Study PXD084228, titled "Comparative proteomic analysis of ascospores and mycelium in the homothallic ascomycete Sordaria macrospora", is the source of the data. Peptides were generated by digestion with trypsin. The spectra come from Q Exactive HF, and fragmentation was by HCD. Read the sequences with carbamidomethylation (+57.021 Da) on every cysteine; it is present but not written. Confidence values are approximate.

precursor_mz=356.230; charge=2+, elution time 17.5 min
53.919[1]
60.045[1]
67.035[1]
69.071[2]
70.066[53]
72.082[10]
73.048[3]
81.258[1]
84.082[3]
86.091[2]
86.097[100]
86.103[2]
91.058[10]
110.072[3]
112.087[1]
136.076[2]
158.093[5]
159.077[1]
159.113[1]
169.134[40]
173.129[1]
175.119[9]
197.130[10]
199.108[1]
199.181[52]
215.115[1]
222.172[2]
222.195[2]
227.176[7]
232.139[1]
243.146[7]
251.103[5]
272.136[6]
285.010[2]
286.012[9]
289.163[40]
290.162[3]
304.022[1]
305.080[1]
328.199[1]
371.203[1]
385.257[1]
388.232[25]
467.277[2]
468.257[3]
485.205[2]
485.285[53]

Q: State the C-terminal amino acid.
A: The residue is arginine (R).

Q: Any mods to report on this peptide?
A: No, none to report.

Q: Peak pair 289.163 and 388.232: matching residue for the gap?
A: The interval measures 99.069 and matches valine (V), residue mass 99.068.

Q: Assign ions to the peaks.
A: 70.066 is Imm-P, 72.082 is Imm-V, 86.097 is Imm-L/I, 112.087 is Imm-R-NH3, 158.093 is y1-NH3, 169.134 is int PV-CO, 175.119 is y1, 197.130 is int PV, 199.181 is a2, 215.115 is y2-NH3, 227.176 is b2, 232.139 is y2, 243.146 is y5++, 272.136 is y3-NH3, 289.163 is y3, 371.203 is y4-NH3, 388.232 is y4, 468.257 is y5-NH3, 485.285 is y5

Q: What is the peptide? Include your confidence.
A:
* IIPVGGR (confidence 99%)

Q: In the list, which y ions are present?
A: y1, y2, y3, y4 and y5.

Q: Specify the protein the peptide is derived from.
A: beta-glucosidase (SMACR_02293, A0A8S8ZHS7), residues 82 to 88.

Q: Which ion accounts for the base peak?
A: Peak m/z 86.097 -> Imm-L/I: the immonium ion of leucine or isoleucine.